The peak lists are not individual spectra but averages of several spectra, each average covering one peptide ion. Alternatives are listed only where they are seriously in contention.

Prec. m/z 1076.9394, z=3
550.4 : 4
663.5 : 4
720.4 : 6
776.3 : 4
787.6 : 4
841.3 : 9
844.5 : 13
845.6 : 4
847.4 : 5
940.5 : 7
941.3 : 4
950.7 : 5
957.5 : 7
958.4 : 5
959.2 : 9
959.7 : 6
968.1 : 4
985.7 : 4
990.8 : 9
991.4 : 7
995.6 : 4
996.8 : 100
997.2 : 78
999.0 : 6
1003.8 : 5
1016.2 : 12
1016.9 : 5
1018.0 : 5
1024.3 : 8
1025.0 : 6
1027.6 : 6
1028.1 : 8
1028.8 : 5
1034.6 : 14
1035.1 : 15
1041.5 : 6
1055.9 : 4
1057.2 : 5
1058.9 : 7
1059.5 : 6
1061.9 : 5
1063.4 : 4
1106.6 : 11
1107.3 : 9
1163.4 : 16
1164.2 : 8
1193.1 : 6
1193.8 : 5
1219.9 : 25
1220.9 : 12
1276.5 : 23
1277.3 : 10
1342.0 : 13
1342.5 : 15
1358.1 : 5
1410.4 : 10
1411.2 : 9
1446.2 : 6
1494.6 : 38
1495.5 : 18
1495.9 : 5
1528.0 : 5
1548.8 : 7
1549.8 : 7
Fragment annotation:
787.6	y8
844.5	y9 +G
957.5	y10 +L
959.2	y18++
1027.6	y19++ +H
1106.6	y21++ +AS
1163.4	y22++ +I
1219.9	y23++ +I
1276.5	y24++ +I
1342.0	y25++ +M
1410.4	y26++ +H
1494.6	y28++ +PA
996.8	y28+++
1034.6	y29+++ +I
841.3	b15++
1193.1	b21++
1528.0	b29++
845.6	y9 M+1
958.4	y10 M+1
Call: KIPAHMIIIASHRPDITTYLLGSNAAAVVR [firm]
Mods: none | Elemental formula: C145H242N42O39S | Intensity explained: 46% | Bonds covered: 15 of 29 | Taxon: Escherichia coli | Residues whose order the peaks leave open: P3-A4, A10-S11, R13-D15, I16-L20, S23-V29

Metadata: Material from Escherichia coli was analysed. Fragment ions were generated by CID. Expect fragment mass errors of up to 0.5 m/z.